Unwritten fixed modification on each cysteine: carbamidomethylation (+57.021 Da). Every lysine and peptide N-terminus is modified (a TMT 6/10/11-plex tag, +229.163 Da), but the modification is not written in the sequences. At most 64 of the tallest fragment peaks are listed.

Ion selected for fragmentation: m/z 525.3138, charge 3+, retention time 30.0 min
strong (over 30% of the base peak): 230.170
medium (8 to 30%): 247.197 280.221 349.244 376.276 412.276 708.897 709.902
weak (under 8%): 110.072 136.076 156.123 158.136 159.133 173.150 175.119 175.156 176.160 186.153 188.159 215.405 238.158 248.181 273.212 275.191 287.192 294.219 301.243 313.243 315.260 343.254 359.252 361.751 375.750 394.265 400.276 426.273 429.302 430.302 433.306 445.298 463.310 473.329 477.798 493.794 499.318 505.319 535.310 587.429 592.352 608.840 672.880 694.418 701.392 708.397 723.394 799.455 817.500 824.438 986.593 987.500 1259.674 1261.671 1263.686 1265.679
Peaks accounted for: y1 +K 376.276; y2 +E 505.319; y3 +S 592.352; y4 +M 723.394; y5 +T 824.438; y6 +Y 987.500; b1 +K 587.429; b1^2 294.219; b2^2 +Y 375.750; b3^2 +T 426.273; b5^2 +MS 535.310; y1-NH3 359.252; Y immonium 136.076; cleaved tag 230.170
Interpretation: KYTMSEK
Certainty: 0.99
Elemental formula: C62[13C]12H123N12[15N]3O19S
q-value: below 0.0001
From protein: Titin (Ttn, A2ASS6)
Neutral mass: 1572.920 Da

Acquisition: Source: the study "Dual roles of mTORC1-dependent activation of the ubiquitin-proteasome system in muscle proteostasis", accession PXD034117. Species of origin: Mus musculus. Sample details: material: skeletal muscle. Digested with trypsin. These spectra were measured on Q Exactive HF.